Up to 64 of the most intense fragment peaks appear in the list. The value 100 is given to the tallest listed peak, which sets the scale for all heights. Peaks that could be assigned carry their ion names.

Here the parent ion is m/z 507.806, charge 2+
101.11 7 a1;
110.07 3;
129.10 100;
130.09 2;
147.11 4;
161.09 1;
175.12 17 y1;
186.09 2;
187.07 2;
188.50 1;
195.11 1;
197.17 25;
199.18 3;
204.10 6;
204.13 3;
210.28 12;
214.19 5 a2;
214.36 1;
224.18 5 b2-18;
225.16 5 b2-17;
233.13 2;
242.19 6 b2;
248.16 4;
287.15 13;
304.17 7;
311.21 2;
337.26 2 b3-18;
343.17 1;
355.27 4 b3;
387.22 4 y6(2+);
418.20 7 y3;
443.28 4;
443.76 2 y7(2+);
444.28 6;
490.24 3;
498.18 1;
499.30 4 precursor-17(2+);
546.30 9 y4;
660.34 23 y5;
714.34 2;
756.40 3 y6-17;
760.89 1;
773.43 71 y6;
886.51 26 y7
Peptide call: KILNKNER
Match probability: 99%
Elemental formula: C43H79N15O13 | Calculated mass: 1013.5982 Da | Backbone bonds with an ion: 6 of 7 | Species: Bacillus subtilis | Measured neutral mass: 1013.597 Da

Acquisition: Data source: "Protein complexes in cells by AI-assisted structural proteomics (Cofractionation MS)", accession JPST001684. Taxon: Bacillus subtilis subsp. subtilis str. 168. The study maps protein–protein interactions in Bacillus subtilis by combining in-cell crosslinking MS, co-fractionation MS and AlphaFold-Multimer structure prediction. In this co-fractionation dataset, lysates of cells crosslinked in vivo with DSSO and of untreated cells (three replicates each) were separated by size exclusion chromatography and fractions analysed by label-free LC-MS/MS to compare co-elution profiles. The sample: strain: 168. The digestion used trypsin. Acquired on Q Exactive.